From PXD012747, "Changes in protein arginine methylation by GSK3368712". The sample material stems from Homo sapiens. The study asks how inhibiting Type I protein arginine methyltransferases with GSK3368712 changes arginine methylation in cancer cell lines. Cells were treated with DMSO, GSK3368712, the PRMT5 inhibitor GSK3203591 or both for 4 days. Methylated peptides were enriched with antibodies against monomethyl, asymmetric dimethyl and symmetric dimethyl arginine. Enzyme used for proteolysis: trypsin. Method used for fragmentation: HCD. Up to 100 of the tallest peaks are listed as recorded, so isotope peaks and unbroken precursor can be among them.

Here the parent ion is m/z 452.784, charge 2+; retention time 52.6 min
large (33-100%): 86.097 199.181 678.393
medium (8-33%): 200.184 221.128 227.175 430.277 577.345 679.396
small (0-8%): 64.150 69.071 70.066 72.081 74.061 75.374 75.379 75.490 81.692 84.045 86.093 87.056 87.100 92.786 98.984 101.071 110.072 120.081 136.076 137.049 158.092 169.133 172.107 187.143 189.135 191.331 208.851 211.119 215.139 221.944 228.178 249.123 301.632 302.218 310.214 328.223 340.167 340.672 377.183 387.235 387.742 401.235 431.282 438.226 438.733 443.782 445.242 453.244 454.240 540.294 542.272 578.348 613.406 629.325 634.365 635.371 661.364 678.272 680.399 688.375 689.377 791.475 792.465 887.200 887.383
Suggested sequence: LITFQLR[+14.0157]
Assignment confidence: firm, 99%
Close rivals: none
Modifications: methylation on R7; Theoretical neutral mass: 903.5542 Da; Intensity explained: 86%; Bond coverage: 6 of 6; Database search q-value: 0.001; Source protein: E3 ubiquitin-protein ligase TRIM33 (TRIM33, Q9UPN9); Residues: 434-440; Species: Homo sapiens; Stretches of unproven order: none
Ions assigned: y1 = 189.135; y2 = 302.218; y3 = 430.277; y4 = 577.345; y5 = 678.393; y6 = 791.475; b2 = 227.175; b3 = 328.223; y1-NH3 = 172.107; y5-NH3 = 661.364; y6-H2O^2 = 387.235; b3-H2O = 310.214; a2 = 199.181; precursor-H2O^2 = 443.782; IT-CO internal = 187.143; IT internal = 215.139; TF-CO internal = 221.128; TF internal = 249.123; TFQ internal = 377.183; imm. T = 74.061; imm. Q-NH3 = 84.045; imm. L/I = 86.097; imm. Q = 101.071; imm. F = 120.081; imm. L/I+i = 87.100; a2+i = 200.184; b2+i = 228.178; y3+i = 431.282; y4+i = 578.348; y5+i = 679.396; y5+2i = 680.399